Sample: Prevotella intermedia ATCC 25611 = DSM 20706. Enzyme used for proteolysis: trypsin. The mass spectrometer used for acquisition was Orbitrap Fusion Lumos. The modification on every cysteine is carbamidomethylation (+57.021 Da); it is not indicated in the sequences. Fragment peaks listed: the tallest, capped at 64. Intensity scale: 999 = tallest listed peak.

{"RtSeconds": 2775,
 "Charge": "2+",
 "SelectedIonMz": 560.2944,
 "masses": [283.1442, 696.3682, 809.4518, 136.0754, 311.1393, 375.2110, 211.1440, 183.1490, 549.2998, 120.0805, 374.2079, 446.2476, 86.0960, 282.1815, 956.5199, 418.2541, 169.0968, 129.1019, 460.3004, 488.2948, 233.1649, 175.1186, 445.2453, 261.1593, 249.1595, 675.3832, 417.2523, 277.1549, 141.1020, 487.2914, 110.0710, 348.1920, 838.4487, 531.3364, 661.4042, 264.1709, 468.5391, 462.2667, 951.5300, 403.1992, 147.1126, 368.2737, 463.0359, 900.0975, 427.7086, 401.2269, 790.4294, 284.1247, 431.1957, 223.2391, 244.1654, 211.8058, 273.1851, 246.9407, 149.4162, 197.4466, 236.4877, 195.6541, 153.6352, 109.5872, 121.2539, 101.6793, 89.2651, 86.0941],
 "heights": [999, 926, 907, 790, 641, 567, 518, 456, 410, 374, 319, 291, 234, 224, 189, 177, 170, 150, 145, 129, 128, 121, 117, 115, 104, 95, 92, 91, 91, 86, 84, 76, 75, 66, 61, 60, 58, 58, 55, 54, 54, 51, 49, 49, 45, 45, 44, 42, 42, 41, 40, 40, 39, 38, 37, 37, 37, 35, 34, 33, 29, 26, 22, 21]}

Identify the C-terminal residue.
Arginine (R)

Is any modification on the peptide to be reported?
No, none to report.

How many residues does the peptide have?
It contains 9 residues.

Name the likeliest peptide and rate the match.
YFIFSLSSR, probability 99%

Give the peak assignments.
[(283.1442, "a2"), (696.3682, "y6"), (809.4518, "y7"), (136.0754, "immonium Y"), (311.1393, "b2"), (549.2998, "y5"), (120.0805, "immonium F"), (86.0960, "immonium L/I"), (956.5199, "y8"), (233.1649, "internal-FI-CO"), (175.1186, "y1"), (445.2453, "y4-NH3"), (261.1593, "internal-FI"), (348.1920, "internal-IFS"), (462.2667, "y4")]

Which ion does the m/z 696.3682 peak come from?
The peak at m/z 696.3682 is y6: the last 6 residues (FSLSSR), charge 1+.